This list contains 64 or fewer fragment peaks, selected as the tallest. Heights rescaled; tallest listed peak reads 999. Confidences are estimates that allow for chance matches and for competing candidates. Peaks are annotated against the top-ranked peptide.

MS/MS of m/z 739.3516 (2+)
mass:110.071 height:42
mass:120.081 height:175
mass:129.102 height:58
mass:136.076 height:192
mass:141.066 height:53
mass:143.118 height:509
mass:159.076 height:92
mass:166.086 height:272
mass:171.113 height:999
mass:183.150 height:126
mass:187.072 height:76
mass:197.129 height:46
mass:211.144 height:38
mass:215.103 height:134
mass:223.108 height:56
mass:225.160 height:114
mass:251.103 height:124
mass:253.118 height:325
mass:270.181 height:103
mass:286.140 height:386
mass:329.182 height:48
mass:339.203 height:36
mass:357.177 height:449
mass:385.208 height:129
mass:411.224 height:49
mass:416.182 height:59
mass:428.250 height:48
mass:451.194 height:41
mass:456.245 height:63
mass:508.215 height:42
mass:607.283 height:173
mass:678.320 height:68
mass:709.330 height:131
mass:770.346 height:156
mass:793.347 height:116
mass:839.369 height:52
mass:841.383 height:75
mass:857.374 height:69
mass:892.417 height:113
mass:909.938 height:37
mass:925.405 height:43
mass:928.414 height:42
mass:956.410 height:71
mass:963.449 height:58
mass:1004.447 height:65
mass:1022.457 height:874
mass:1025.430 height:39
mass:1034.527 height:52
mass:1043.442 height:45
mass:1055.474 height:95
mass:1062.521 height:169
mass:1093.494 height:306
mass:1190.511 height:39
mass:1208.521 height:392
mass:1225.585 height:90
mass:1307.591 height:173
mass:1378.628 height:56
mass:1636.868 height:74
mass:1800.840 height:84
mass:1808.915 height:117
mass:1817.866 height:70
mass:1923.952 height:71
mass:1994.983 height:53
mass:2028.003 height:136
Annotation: y1 +F at 166.086, y2 +S at 253.118, y3 +Y at 416.182, y6 +HGV at 709.330, y8 +SE at 925.405, y9 +P at 1022.457, y10 +A at 1093.494, y11 +D at 1208.521, y12 +V at 1307.591, y13 +A at 1378.628, b2 +VA at 171.113, b3 +V at 270.181, b4 +D at 385.208, b5 +A at 456.245, b10 at 963.449, b11 +V at 1062.521, b12 +Y at 1225.585, y9-H2O at 1004.447, y11-H2O at 1190.511, a2 at 143.118, a5 at 428.250, a11 at 1034.527, internal-DA-CO at 159.076, internal-DA at 187.072, internal-VD at 215.103, internal-YS-CO at 223.108, internal-YS at 251.103, internal-AVD at 286.140, internal-AVDA at 357.177, internal-PSEH at 451.194, internal-PSEHG at 508.215, internal-PSEHGV at 607.283, imm H at 110.071, imm F at 120.081, imm Y at 136.076
Peptide candidates:
  VAVDAPSEHGVYSF 0.99
Formula: C67H96N16O22
Intensity explained: 76%
Protein's organism: Homo sapiens

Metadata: The study's record names Homo sapiens and Human immunodeficiency virus 1. Sample conditions: strain: CD4.221-C*12:02; material: B lymphoblastoid cells; treatment: HIV-1 NL4-3 PolV472A infection; genotype: virus Pol V472A mutant; time: 3 days post infection; extract: HLA class I peptides (W6/32 immunoprecipitation); fraction: odd fraction pool. The analysis was done without digesting the sample with a protease. Instrument used: Q Exactive HF.